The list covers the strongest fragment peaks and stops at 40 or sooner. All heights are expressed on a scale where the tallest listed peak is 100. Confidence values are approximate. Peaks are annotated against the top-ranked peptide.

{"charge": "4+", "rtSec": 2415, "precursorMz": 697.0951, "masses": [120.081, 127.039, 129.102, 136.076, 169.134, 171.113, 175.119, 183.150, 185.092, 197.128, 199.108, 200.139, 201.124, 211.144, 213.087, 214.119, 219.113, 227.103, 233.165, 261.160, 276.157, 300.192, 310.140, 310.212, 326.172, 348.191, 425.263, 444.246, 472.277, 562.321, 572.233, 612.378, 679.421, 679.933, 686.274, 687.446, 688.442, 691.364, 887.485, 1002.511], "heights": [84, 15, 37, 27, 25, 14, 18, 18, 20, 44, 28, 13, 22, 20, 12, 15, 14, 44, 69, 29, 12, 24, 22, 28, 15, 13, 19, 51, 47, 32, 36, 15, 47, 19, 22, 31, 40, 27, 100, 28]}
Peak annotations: 175.119 [y1 +R] | 425.263 [y3 +HL] | 562.321 [y4 +H] | 691.364 [y5 +E] | 887.485 [y7 +PV] | 444.246 [y7 2+] | 261.160 [b2 +FI] | 348.191 [b3 +S] | 233.165 [a2] | 310.140 [internal PPD] | 326.172 [internal PEV] | 572.233 [internal PPDFD] | 686.274 [internal PPDFDN] | 120.081 [immonium F]
Putative peptide: FISPTPPDFDNPEVNIDPVEHHLR (0.90)
Modifications: none
Formula: C126H185N33O39
Matched intensity: 45%
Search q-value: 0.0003
Precursor neutral mass: 2784.351 Da
Order not fixed by the main ion series: F1-I2, P4-D17, P18-V19, H22-L23

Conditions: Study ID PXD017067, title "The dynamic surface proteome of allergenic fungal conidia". The sample: organism: Alternaria alternata; material: resting conidia. Protein cleavage by trypsin. The experiment used Q Exactive as its mass spectrometer.